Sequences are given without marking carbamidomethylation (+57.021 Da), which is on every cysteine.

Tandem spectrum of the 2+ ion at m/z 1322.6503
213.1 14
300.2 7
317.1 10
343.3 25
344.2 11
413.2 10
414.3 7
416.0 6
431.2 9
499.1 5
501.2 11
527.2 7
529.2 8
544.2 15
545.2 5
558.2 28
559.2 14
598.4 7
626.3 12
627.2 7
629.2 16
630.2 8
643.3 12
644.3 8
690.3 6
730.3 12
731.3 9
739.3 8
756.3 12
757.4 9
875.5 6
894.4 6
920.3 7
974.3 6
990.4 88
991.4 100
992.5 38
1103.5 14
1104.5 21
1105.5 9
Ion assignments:
213.1,b2
343.3,y3
344.2,b3
501.2,y5
529.2,b5
558.2,y6
626.3,b6-NH3
629.2,y7
630.2,y7 isotope
643.3,b6
730.3,y8
739.3,b7-NH3
756.3,b7
875.5,y9-H2O
990.4,y10
1103.5,y11
Call: IVMGQNLYGYDWTLPYTAGGTPAR
Probability: 0.99
Alternative assignments: none in contention
PTMs: none | Calculated mass: 2643.2792 Da | Mass error: +2.6 ppm | Intensity explained: 46% | Bond coverage: 12 of 23 | Observed mass: 2643.286 Da

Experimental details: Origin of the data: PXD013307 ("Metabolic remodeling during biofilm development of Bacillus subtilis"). The sample derives from Bacillus subtilis subsp. subtilis NCIB 3610 = ATCC 6051 = DSM 10. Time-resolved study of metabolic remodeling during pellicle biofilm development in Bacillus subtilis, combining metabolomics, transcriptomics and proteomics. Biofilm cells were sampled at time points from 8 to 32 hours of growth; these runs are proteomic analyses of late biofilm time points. Sample details: strain: NCIB 3610; material: pellicle biofilm cells; time: 32 h. Proteolytic enzyme: trypsin. Ion dissociation was performed by HCD. Fragments were measured at unit resolution, so match them within 0.5 m/z.